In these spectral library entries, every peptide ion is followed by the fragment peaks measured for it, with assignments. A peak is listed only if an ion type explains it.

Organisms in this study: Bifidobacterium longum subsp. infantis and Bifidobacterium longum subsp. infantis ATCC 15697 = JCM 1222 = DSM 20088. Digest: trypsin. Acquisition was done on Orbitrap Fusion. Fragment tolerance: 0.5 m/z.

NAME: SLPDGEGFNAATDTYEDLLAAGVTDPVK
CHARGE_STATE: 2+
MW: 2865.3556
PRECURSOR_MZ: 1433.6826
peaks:
559.43 7 "y5"
715.58 26 "y7"
716.59 7 "y7+i"
786.60 25 "y8"
787.56 9 "y8+i"
857.65 37 "y9"
858.65 13 "y9+i"
970.72 23 "y10"
1083.84 16 "y11"
1198.86 14 "y12"
1199.84 8 "y12+i"
1227.73 9 "y24²⁺"
1275.75 7 "b13"
1324.73 14 "y26-H2O²⁺"
1327.89 17 "y13"
1328.86 10 "y13+i"
1333.83 100 "y26²⁺"
1490.93 15 "y14"
1491.91 10 "y14+i"
1591.97 25 "y15"
1592.95 18 "y15+i"
1707.00 24 "y16"
1707.96 18 "y16+i"
1808.03 36 "y17"
1809.00 30 "y17+i"
1879.02 36 "y18 or b18-H2O"
1950.09 15 "y19"
1951.05 14 "y19+i"
1992.94 7 "b19-NH3"
Posterior probability: 0.99

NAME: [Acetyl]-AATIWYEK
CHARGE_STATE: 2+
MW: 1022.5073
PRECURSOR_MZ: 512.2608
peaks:
286.16 15 "b3"
381.25 30 "b4-H2O"
382.26 6 "b4-H2O+i"
399.28 36 "b4"
400.28 5 "b4+i"
420.26 6 "y6²⁺"
439.28 19 "y3"
455.79 25 "y7²⁺"
503.31 100 "precursor-H2O²⁺"
585.36 15 "b5"
586.30 6 "b5+i"
625.35 79 "y4"
626.33 31 "y4+i"
738.44 38 "y5"
739.43 15 "y5+i"
748.39 6 "b6"
821.53 7 "y6-H2O"
839.53 18 "y6"
840.47 9 "y6+i"
877.43 10 "b7"
878.45 7 "b7+i"
910.53 6 "y7"
Posterior probability: 0.99